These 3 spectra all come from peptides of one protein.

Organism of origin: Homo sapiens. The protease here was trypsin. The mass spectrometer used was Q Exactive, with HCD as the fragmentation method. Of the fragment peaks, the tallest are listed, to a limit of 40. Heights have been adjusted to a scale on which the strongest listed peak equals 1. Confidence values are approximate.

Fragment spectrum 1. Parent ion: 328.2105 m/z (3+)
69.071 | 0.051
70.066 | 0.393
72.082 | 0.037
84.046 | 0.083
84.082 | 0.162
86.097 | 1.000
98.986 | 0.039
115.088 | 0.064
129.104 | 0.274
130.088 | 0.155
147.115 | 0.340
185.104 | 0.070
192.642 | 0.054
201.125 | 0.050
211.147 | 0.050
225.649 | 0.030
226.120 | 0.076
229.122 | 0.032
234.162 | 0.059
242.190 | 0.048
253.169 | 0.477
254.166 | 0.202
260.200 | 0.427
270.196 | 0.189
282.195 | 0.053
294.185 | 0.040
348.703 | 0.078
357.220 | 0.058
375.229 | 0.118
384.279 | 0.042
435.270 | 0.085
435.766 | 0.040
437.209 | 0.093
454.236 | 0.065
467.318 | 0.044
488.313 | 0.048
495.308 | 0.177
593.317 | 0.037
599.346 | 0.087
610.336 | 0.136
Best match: IRPQIDLK - almost certain, 99%
Fragment matches: imm. P at 70.066; imm. Q-NH3 at 84.046; imm. K-NH3 at 84.082; imm. L/I at 86.097; y1-H2O at 129.104; y1-NH3 at 130.088; y1 at 147.115; int(ID-CO) at 201.125; int(PQ) at 226.120; int(ID) at 229.122; y2-H2O at 242.190; b2-NH3 at 253.169; int(RP) at 254.166; y2 at 260.200; b2 at 270.196; y6-NH3²⁺ at 348.703; y6²⁺ at 357.220; y3 at 375.229; y7²⁺ at 435.270; int(PQID) at 454.236; a4 at 467.318; y4 at 488.313; b4 at 495.308; y5-NH3 at 599.346

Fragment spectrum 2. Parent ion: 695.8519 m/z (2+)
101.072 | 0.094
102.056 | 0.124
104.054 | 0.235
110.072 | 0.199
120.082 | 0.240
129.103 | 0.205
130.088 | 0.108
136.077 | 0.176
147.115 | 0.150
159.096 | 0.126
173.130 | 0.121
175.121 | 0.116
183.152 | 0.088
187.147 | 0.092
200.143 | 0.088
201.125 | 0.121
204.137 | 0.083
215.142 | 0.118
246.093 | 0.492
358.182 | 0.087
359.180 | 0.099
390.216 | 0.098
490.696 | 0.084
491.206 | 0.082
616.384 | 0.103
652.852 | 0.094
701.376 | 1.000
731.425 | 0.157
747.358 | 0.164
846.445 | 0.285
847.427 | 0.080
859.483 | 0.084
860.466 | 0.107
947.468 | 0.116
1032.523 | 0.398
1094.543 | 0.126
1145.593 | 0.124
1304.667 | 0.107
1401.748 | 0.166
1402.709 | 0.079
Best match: MNIWDDIITNR - almost certain, 99%
Fragment matches: imm. M at 104.054; imm. W at 159.096; y1 at 175.121; b2 at 246.093; b3 at 359.180; y3 at 390.216; y5 at 616.384; y6 at 731.425; y7 at 846.445; y8 at 1032.523; y9 at 1145.593

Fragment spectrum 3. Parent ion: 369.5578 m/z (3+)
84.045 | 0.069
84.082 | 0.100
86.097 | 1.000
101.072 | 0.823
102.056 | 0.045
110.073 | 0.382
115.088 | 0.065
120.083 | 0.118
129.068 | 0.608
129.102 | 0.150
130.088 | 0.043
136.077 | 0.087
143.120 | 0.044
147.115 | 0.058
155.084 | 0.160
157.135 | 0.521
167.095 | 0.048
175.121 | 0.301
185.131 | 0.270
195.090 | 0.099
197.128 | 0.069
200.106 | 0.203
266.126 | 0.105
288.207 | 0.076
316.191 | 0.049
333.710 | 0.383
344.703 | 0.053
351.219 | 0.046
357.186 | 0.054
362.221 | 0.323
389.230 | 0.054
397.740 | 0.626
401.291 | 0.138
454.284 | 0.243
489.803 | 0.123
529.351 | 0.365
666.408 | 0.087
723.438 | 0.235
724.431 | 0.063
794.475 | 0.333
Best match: GAALAGHQLIR - almost certain, 99%
Fragment matches: imm. Q-NH3 at 84.045; imm. L/I at 86.097; a2 at 101.072; imm. H at 110.073; b2 at 129.068; int(AL-CO) at 157.135; int(GH-CO) at 167.095; y1 at 175.121; int(AL) at 185.131; int(GH) at 195.090; b3 at 200.106; int(HQ) at 266.126; y2 at 288.207; y5²⁺ at 333.710; y6²⁺ at 362.221; y7-NH3²⁺ at 389.230; y7²⁺ at 397.740; y3 at 401.291; y8²⁺ at 454.284; y9²⁺ at 489.803; y4 at 529.351; y5 at 666.408; y6 at 723.438; y7 at 794.475

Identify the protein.
DNA-dependent protein kinase catalytic subunit (PRKDC, P78527).